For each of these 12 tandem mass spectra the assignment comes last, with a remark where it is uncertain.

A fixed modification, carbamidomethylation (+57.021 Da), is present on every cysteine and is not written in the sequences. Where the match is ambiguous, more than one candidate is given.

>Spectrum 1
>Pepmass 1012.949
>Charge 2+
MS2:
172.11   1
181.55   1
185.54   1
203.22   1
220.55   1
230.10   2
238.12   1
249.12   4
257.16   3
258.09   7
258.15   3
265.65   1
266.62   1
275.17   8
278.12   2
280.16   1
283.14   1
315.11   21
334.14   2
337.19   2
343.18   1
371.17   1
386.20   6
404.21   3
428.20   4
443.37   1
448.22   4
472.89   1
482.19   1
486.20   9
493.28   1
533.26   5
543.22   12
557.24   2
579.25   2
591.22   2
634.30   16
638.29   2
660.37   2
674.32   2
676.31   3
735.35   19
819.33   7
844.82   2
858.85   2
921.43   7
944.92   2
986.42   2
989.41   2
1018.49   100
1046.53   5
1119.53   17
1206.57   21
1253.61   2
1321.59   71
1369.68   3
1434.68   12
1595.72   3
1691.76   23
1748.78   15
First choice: FEGPCIDSTPWTTEEQK
How sure: 0.99
Protein match: DnaJ homolog subfamily C member 2 (Dnajc2, P54103); Position in protein: 544-560; Protein's organism: Mus musculus
Peak labels:
* 230.10 = internal-PC-28
* 249.12 = a2
* 257.16 = y2-18
* 258.09 = internal-PC
* 258.15 = y2-17
* 275.17 = y2
* 315.11 = internal-GPC
* 334.14 = b3
* 371.17 = internal-PCI
* 386.20 = y3-18
* 404.21 = y3
* 428.20 = internal-GPCI
* 486.20 = internal-PCID
* 533.26 = y4
* 591.22 = b5
* 634.30 = y5
* 735.35 = y6
* 819.33 = b7
* 921.43 = y7
* 989.41 = b9-18
* 1018.49 = y8
* 1119.53 = y9
* 1206.57 = y10
* 1321.59 = y11
* 1434.68 = y12
* 1691.76 = y14
* 1748.78 = y15

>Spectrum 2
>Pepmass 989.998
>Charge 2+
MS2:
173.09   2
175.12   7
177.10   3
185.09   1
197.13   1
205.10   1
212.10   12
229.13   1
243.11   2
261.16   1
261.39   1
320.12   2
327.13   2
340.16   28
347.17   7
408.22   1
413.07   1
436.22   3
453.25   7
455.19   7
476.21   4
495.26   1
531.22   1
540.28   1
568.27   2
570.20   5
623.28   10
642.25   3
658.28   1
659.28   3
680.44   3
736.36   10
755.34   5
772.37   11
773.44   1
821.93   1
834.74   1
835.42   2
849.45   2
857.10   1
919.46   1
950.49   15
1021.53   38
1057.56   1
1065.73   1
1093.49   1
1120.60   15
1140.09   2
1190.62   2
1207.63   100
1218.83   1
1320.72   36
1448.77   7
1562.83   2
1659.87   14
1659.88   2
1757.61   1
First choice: GFDPNQISVATLLFEGDR
How sure: 0.99
Protein match: Alkyldihydroxyacetonephosphate synthase, peroxisomal (Agps, Q8C0I1); Position in protein: 444-461; Protein's organism: Mus musculus
Peak labels:
* 173.09 = internal-AT
* 175.12 = y1
* 177.10 = a2
* 205.10 = b2
* 212.10 = internal-PN
* 243.11 = internal-NQ
* 320.12 = b3
* 327.13 = internal-DPN
* 340.16 = internal-PNQ
* 347.17 = y3
* 453.25 = internal-PNQI
* 455.19 = internal-DPNQ
* 476.21 = y4
* 531.22 = b5
* 540.28 = internal-PNQIS
* 623.28 = y5
* 642.25 = b6-17
* 659.28 = b6
* 736.36 = y6
* 755.34 = b7-17
* 772.37 = b7
* 821.93 = y15-17^2
* 849.45 = y7
* 950.49 = y8
* 1021.53 = y9
* 1120.60 = y10
* 1207.63 = y11
* 1320.72 = y12
* 1448.77 = y13
* 1562.83 = y14
* 1659.87 = y15

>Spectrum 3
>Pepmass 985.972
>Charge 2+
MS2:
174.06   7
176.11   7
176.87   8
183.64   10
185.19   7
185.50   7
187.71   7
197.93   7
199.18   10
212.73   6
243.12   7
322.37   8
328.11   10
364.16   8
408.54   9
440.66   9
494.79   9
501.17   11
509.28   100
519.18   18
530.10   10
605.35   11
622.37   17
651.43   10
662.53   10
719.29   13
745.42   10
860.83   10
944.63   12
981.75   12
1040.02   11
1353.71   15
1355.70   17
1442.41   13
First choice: (+42.01)-METDVTSDTVEVLPQHK
How sure: 0.90
Protein match: Acyl-CoA dehydrogenase family member 11 (Acad11, Q80XL6); Position in protein: 1-17; Protein's organism: Mus musculus
Peak labels:
* 174.06 = b1
* 501.17 = b4-18
* 509.28 = y4
* 519.18 = b4
* 622.37 = y5
* 719.29 = b6
* 1353.71 = y12

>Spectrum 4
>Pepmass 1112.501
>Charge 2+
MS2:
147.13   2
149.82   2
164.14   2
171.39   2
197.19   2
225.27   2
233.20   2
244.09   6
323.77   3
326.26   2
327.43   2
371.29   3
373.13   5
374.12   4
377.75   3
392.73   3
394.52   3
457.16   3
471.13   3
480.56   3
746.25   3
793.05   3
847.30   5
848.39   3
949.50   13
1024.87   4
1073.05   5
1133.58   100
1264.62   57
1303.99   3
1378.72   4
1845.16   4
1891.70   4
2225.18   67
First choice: DQEDEETIMPSPTFSELQK
How sure: 0.90
Protein match: Paternally-expressed gene 3 protein (Peg3, Q3URU2); Position in protein: 410-428; Protein's organism: Mus musculus
Peak labels:
* 244.09 = b2
* 373.13 = b3
* 374.12 = internal-EDE
* 471.13 = b4-17
* 746.25 = b6
* 847.30 = b7
* 949.50 = y8
* 1133.58 = y10
* 1264.62 = y11

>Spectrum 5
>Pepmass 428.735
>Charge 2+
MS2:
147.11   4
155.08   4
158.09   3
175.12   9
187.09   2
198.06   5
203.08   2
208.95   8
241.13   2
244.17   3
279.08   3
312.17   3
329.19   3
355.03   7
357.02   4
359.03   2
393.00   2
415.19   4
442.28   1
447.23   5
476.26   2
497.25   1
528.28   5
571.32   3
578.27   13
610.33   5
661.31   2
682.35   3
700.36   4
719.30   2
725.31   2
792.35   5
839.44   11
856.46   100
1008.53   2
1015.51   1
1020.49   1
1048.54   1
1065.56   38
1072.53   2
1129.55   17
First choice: REEIPGR
How sure: 0.90
Protein match: Gamma-taxilin (Txlng, Q8BHN1); Position in protein: 106-112; Protein's organism: Mus musculus
Peak labels:
* 158.09 = y1-17
* 175.12 = y1
* 312.17 = y3-17
* 329.19 = y3
* 415.19 = b3
* 442.28 = y4
* 528.28 = b4
* 571.32 = y5
* 682.35 = b6
* 700.36 = y6
* 856.46 = precursor

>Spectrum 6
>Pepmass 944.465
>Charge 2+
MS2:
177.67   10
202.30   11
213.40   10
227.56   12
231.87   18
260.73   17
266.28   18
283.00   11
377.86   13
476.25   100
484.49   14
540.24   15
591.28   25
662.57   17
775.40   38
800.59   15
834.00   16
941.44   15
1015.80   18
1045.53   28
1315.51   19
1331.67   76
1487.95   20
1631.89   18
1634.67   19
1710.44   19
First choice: GQGAGSVSQANGVAIDPTMK
How sure: 0.90
Peak labels:
* 476.25 = y4
* 540.24 = b7-17
* 591.28 = y5
* 775.40 = y7
* 1045.53 = y10
* 1331.67 = y13

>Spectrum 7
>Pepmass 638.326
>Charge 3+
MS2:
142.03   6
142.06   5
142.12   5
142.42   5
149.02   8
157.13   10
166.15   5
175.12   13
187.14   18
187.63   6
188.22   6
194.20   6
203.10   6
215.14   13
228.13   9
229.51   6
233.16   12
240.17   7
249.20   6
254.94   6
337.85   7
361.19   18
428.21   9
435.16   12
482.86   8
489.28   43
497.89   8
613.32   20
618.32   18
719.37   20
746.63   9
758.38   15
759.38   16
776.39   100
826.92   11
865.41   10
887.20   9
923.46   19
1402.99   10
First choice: LTPTSVLDYFGTESVQR
How sure: 0.90
Protein match: Replication factor C subunit 1 (Rfc1, P35601); Position in protein: 159-175; Protein's organism: Mus musculus
Peak labels:
* 175.12 = y1
* 187.14 = a2
* 215.14 = b2
* 228.13 = internal-VQ
* 489.28 = y4
* 613.32 = internal-PTSVLD
* 618.32 = y5
* 719.37 = y6
* 758.38 = y7-18
* 776.39 = y7
* 923.46 = y8

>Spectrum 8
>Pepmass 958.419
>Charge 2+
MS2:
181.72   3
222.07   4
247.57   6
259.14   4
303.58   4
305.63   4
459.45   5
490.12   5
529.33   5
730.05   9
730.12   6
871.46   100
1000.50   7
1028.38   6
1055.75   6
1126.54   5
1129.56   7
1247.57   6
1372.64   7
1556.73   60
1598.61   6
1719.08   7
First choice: DDEPSGWEEPSPQSISR
How sure: 0.90
Protein match: Trinucleotide repeat-containing gene 6B protein (Tnrc6b, Q8BKI2); Position in protein: 903-919; Protein's organism: Mus musculus
Peak labels:
* 871.46 = y8
* 1000.50 = y9
* 1129.56 = y10
* 1372.64 = y12
* 1556.73 = y14

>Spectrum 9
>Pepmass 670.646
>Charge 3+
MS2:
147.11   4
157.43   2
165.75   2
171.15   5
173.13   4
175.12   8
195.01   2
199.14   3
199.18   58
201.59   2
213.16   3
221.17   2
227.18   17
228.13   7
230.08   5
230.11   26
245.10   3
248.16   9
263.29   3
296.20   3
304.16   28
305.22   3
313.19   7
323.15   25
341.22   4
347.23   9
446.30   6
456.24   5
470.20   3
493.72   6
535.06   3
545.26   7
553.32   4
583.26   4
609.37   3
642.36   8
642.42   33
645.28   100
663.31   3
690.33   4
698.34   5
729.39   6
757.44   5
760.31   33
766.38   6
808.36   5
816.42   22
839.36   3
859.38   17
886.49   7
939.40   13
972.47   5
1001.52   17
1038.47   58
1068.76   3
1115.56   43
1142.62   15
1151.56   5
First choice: MAGVDHQAEVIVDPEDER
How sure: 0.90
Protein match: Bystin (Bysl, O54825); Position in protein: 113-130; Protein's organism: Mus musculus
Peak labels:
* 175.12 = y1
* 213.16 = internal-VI
* 228.13 = internal-AGV
* 304.16 = y2
* 323.15 = y5^2
* 470.20 = b9^2
* 645.28 = y5
* 760.31 = y6
* 859.38 = y7
* 939.40 = b9
* 972.47 = y8
* 1038.47 = b10
* 1151.56 = b11

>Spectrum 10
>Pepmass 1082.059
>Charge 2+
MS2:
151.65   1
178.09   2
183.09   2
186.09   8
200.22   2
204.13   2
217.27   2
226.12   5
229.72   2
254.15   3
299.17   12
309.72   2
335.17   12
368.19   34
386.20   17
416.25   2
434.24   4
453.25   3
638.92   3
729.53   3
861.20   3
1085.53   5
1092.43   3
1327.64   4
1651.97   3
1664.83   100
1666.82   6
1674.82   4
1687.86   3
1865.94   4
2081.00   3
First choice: NAISLPQLNQATYDSLVMGK
How sure: 0.90
Protein match: Cdc42 effector protein 1 (Cdc42ep1, Q91W92); Position in protein: 118-137; Protein's organism: Mus musculus
Peak labels:
* 186.09 = b2
* 204.13 = y2
* 226.12 = internal-PQ
* 299.17 = b3
* 335.17 = y3
* 368.19 = b4-18
* 386.20 = b4
* 434.24 = y4
* 453.25 = internal-PQLN
* 1664.83 = y15

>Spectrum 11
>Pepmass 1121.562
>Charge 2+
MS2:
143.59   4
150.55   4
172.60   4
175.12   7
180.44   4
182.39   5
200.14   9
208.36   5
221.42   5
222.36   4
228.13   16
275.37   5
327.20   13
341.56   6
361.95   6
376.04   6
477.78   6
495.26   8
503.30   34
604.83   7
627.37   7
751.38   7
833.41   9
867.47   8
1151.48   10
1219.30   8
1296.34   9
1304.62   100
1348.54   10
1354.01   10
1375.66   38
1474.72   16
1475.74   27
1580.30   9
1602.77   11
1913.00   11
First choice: NLVNAQQVAGSAQQQSDQSIR
How sure: 0.90
Protein match: Terminal uridylyltransferase 4 (Tut4, B2RX14); Position in protein: 1394-1414; Protein's organism: Mus musculus
Peak labels:
* 175.12 = y1
* 200.14 = a2
* 228.13 = b2
* 327.20 = b3
* 495.26 = b5-17
* 503.30 = y4
* 751.38 = b7-17
* 833.41 = y7
* 867.47 = b8
* 1304.62 = y12
* 1375.66 = y13
* 1474.72 = y14
* 1602.77 = y15

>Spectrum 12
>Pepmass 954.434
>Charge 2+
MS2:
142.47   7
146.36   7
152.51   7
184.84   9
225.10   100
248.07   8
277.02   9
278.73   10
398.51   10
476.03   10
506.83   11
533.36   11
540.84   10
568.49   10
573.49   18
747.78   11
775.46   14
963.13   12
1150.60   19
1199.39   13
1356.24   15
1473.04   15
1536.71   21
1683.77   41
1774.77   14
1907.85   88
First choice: HSFSESPTQAKEDESTK
How sure: 0.60
Peak labels:
* 225.10 = b2
* 1536.71 = y14
* 1683.77 = y15

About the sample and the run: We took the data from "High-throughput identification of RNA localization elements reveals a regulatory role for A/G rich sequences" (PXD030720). The sample material stems from Mus musculus. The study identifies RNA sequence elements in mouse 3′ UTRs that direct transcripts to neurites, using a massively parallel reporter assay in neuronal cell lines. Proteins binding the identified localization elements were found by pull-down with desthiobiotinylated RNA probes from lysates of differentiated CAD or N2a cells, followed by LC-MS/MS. Proteolysis: trypsin. The instrument used was Q Exactive HF. Fragment peaks have been charge-reduced to 1+ wherever their charge could be determined.